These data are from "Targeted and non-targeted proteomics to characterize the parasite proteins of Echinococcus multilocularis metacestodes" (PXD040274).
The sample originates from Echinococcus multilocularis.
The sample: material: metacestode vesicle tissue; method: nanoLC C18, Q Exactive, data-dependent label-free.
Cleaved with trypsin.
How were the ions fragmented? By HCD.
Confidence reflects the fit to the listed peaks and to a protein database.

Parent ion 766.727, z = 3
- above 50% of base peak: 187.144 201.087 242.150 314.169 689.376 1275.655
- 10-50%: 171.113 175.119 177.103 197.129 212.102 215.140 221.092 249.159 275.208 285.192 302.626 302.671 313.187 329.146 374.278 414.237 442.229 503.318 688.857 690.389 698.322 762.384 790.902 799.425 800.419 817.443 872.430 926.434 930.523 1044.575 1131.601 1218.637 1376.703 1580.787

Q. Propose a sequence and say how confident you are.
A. AGIAELYGFTGSSNIQGEEVKK (very strong, 99%)

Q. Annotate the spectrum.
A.
m/z 275.208: y2+
m/z 374.278: y3+
m/z 503.318: y4+
m/z 689.376: y6+
m/z 817.443: y7+
m/z 930.523: y8+
m/z 1044.575: y9+
m/z 1131.601: y10+
m/z 1218.637: y11+
m/z 1275.655: y12+
m/z 1376.703: y13+
m/z 688.857: y13++
m/z 762.384: y14++
m/z 1580.787: y15+
m/z 790.902: y15++
m/z 872.430: y16++
m/z 242.150: b3+
m/z 313.187: b4+
m/z 442.229: b5+
m/z 799.425: y7-H2O+
m/z 800.419: y7-NH3+
m/z 285.192: a4+
m/z 414.237: a5+
m/z 171.113: int. GI
m/z 201.087: int. AE
m/z 221.092: int. YG
m/z 314.169: int. IAE

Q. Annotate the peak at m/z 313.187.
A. The ion b4+ gives the peak at m/z 313.187; it corresponds to the first 4 residues (AGIA), charge 1+.

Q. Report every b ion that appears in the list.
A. b3, b4 and b5.